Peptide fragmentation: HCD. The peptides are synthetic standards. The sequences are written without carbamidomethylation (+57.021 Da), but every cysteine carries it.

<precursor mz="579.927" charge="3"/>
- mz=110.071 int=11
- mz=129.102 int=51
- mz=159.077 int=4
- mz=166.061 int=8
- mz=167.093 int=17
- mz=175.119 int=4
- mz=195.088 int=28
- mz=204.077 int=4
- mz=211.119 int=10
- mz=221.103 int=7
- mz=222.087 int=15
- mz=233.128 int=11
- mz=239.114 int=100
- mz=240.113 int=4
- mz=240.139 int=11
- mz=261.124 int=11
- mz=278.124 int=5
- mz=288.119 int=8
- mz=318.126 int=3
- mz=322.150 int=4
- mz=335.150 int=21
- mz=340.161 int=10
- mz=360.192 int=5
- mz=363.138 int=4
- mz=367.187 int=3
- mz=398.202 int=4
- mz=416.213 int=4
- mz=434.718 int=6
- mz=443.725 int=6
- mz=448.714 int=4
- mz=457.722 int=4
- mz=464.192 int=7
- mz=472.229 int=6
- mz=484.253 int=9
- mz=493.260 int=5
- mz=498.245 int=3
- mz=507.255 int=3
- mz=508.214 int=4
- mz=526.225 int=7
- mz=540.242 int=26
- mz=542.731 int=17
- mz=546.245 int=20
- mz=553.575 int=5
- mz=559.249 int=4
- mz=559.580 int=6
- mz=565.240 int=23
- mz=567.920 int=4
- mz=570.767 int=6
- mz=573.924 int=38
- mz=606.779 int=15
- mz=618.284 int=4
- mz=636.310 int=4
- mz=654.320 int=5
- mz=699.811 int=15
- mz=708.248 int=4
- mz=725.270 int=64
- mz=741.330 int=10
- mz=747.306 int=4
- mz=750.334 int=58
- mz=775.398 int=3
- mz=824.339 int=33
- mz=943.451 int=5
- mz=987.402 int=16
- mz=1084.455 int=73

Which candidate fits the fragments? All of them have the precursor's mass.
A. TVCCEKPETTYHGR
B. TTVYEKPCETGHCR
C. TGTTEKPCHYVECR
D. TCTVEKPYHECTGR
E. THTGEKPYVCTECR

It is E, THTGEKPYVCTECR. The number of matched b and y ions is 1 for A, 2 for B, 4 for C, 2 for D and 19 for E.

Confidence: almost certain, 99%
Fragment ions: [(239.114, "b2"), (1084.455, "y8"), (725.270, "y5"), (750.334, "y12++"), (573.924, "prec-H2O+++"), (824.339, "y6"), (565.240, "y4"), (335.150, "y2"), (546.245, "y13+++"), (542.731, "y8++"), (987.402, "y7"), (699.811, "y11++"), (606.779, "y9++"), (110.071, "H immonium"), (261.124, "internal PY"), (233.128, "internal PY-CO"), (211.119, "a2"), (340.161, "b3"), (741.330, "y12-H2O++"), (288.119, "internal TGE"), (464.192, "y3"), (526.225, "b5"), (221.103, "b2-H2O"), (654.320, "b6"), (360.192, "internal PYV"), (159.077, "internal TG"), (636.310, "b6-H2O"), (708.248, "y5-NH3"), (363.138, "y5++"), (175.119, "y1"), (448.714, "b8-H2O++"), (416.213, "internal TGEK"), (457.722, "b8++"), (508.214, "b5-H2O"), (322.150, "b3-H2O"), (498.245, "b9-H2O++"), (367.187, "b7-H2O++"), (318.126, "y2-NH3"), (507.255, "b9++")]